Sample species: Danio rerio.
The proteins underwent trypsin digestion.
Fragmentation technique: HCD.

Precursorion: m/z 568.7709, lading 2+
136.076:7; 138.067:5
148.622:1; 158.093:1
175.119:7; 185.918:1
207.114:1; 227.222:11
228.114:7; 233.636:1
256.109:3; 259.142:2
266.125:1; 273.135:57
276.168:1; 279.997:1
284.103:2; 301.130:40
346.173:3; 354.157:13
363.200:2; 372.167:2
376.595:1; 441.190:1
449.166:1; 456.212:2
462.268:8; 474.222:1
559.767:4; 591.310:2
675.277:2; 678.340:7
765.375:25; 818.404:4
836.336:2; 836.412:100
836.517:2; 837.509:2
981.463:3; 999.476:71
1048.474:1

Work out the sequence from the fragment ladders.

The precursor sits at m/z 568.7709 with charge 2+, so the neutral mass is 1135.527 Da.

With water plus a proton (19.018) as the starting point, the y ladder from the C-terminus reads:
y1 175.119: +156.101 = R
y2 276.168: +101.049 = T
y3 363.200: +87.032 = S
y4 462.268: +99.068 = V
y5 591.310: +129.042 = E
y6 678.340: +87.030 = S
y7 765.375: +87.035 = S
y8 836.412: +71.037 = A
y9 999.476: +163.064 = Y
Delta mass, final y ion to intact peptide (MH+): 137.06 = H

The b-ion series, read from the N-terminus, with a start of 1.007 (one proton):
b2 301.130: +300.123 = a gap that fits H + Y, or N + W (order open)
b3 372.167: +71.037 = A
b 675.277: +303.110 = a stretch of undetermined residues

The spectrum matches HYASSEVSTR, whose calculated mass is 1135.526 Da.

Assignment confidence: 0.99
Interpreted peaks:
y8	836.412
y9	999.476
a2	273.135
b2	301.130
y7	765.375
b3-H2O	354.157
y4	462.268
y1	175.119
Imm-Y	136.076
y6	678.340
precursor-H2O^2	559.767
y8-H2O	818.404
y9-H2O	981.463
y3-NH3	346.173
y5	591.310
b3	372.167
y2-NH3	259.142
b6	675.277
y3	363.200
y2	276.168
y1-NH3	158.093
b4-H2O	441.190